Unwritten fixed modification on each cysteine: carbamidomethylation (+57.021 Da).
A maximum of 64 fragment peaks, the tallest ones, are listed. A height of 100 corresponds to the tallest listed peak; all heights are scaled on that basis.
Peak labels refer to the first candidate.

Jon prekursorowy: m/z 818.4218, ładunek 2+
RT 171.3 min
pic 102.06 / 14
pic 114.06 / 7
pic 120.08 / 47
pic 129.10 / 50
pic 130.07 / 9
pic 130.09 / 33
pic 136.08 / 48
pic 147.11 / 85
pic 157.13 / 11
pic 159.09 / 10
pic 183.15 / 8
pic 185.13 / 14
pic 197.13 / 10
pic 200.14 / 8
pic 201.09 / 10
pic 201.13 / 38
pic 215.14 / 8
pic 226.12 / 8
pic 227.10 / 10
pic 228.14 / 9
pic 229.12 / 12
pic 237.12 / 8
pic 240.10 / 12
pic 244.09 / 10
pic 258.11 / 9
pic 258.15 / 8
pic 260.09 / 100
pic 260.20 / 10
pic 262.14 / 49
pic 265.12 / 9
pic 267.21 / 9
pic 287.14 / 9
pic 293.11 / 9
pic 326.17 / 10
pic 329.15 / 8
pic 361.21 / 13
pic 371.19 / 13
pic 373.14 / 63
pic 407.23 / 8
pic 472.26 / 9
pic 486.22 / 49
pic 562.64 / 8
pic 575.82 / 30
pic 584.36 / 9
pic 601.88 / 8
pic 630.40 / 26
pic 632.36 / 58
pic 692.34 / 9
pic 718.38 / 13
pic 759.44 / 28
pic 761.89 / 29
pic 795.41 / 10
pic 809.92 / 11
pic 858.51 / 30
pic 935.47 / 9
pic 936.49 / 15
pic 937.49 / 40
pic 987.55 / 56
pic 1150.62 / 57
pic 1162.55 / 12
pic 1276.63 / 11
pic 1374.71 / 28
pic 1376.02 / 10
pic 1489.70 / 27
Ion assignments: 260.09 is internal SGD, 147.11 is y1, 373.14 is b4, 632.36 is y10++, 1150.62 is y9, 987.55 is y8, 129.10 is y1-H2O, 262.14 is y2, 486.22 is b5, 136.08 is immonium Y, 201.13 is internal DL-CO, 130.09 is y1-NH3, 858.51 is y7, 575.82 is y9++, 761.89 is y13++, 759.44 is y6, 1374.71 is b12, 1489.70 is b13, 630.40 is y5, 102.06 is immonium E, 718.38 is y12++, 361.21 is y3, 1162.55 is b10, 240.10 is b3-H2O, 229.12 is internal DL, 809.92 is parent-NH3++, 201.09 is b2, 265.12 is internal YE-CO, 293.11 is internal YE, 258.11 is b3, 114.06 is b1
Sequences that fit:
1) [Acetyl]-ASGDLYEVERIVDK (99%)
PTMs: acetylation on the N-terminus | Theoretical neutral mass: 1634.8152 Da | Matched intensity: 73% | Bond coverage: 13 of 13 | Protein: Chromodomain Y-like protein 2 (CDYL2, Q8N8U2) | Protein positions: 2-15 | Protein's organism: Homo sapiens | Precursor neutral mass: 1634.829 Da | Residues the ladder does not order: none

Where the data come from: The sample was prepared from Homo sapiens. Experimental condition: material: colorectal tissue, microdissected cells (FFPE); clinical group: adenoma. The peptides come from proteins digested with trypsin. Fragmentation used: HCD.